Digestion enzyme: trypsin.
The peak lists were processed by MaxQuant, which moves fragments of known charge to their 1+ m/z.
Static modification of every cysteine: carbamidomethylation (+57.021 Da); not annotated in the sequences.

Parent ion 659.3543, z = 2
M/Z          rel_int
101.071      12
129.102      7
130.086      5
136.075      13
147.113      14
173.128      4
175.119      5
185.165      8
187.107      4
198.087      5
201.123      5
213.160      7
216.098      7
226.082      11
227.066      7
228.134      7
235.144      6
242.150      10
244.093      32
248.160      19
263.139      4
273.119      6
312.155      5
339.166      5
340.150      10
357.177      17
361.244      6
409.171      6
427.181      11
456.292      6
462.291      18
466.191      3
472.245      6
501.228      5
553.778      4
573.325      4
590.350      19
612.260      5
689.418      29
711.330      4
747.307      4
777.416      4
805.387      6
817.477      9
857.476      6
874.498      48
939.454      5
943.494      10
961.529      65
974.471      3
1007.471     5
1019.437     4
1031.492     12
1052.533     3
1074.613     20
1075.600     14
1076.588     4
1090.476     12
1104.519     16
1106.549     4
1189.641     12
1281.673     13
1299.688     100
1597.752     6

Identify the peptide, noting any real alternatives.
QDLSGQVQTLTK
Confidence: almost certain, 99%

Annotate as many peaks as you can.
ion	m/z
y1 +K	147.113
y2 +T	248.160
y3 +L	361.244
y4 +T	462.291
y5 +Q	590.350
y6 +V	689.418
y7 +Q	817.477
y8 +G	874.498
y9 +S	961.529
y10 +L	1074.613
y11 +D	1189.641
b2 +QD	244.093
b3 +L	357.177
b5 +SG	501.228
y1-H2O	129.102
y1-NH3	130.086
y5-NH3	573.325
y8-NH3	857.476
b2-H2O	226.082
b2-NH3	227.066
b3-H2O	339.166
b3-NH3	340.150
b4-NH3	427.181
b6-NH3	612.260
b7-NH3	711.330
b9-H2O	939.454
b10-H2O	1052.533
a1	101.071
a2	216.098
LS-CO internal	173.128
LS internal	201.123
QV internal	228.134
SGQ internal	273.119

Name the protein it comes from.
Protein FLX-like 3 isoform X1 (LOC104211280, A0A1U7V8N2, Nicotiana sylvestris), residues 135 to 146; the same sequence is also encoded elsewhere (other genes: 2).